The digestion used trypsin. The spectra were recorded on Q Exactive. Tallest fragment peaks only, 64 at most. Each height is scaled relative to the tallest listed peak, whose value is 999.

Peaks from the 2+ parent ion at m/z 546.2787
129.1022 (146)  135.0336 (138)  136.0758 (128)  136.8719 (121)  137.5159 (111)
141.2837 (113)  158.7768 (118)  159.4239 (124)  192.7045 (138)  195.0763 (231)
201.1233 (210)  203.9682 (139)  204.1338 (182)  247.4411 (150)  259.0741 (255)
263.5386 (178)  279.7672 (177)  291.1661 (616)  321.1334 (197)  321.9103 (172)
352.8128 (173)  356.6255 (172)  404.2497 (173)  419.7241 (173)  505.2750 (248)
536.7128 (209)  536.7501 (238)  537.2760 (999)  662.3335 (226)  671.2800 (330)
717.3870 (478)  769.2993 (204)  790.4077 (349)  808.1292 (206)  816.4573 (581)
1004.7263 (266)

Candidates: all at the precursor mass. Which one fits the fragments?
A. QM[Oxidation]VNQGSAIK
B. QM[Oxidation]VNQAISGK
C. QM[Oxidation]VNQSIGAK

B fits best. Looking at matched b and y ions, we get 2 for A, 5 for B and 2 for C.

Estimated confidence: almost certain, 99%
Peak assignments: 129.1022 = y1-H2O | 201.1233 = int IS | 204.1338 = y2 | 259.0741 = b2-NH3 | 291.1661 = y3 | 404.2497 = y4 | 537.2760 = prec-H2O++ | 671.2800 = b6-NH3 | 717.3870 = y7 | 816.4573 = y8